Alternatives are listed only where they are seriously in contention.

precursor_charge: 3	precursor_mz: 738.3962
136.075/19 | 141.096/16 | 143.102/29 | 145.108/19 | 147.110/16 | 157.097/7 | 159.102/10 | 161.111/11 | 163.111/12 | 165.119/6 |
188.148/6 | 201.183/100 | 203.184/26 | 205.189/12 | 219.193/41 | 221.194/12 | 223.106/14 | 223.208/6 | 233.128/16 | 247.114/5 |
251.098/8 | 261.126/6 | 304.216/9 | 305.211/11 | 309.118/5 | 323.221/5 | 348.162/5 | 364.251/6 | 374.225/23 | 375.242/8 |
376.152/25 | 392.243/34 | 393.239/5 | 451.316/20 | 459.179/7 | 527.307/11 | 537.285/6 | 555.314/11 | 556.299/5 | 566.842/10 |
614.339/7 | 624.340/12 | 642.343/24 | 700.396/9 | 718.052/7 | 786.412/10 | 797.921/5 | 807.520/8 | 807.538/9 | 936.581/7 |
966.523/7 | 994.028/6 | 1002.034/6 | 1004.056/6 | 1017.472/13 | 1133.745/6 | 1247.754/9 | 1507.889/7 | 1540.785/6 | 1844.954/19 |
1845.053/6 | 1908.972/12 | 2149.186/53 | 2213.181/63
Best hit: [iTRAQ8plex]-SYSPYDM[Oxidation]LESIRK[iTRAQ8plex] (firm)
Theoretical neutral mass: 2212.1659 Da
Error: +0.4 ppm
Matched intensity: 32%
Cleavages seen: 8 of 12
Ion assignments: 451.316 is y1; 304.216 is y2(2+); 807.538 is y4; 936.581 is y5; 786.412 is y10(2+); 392.243 is b1; 555.314 is b2; 642.343 is b3; 1017.472 is b6; 624.340 is b3-18; 364.251 is a1; 527.307 is a2; 614.339 is a3; 2213.181 is prec; 376.152 is int(PYD); 136.075 is imm Y; 305.211 is cleaved tag

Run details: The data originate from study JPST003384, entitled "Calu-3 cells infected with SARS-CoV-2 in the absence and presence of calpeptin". The sample originates from Homo sapiens. Sample conditions: strain: Calu-3; material: cells. Peptides were produced with trypsin as the protease. MS/MS acquired on TripleTOF 5600.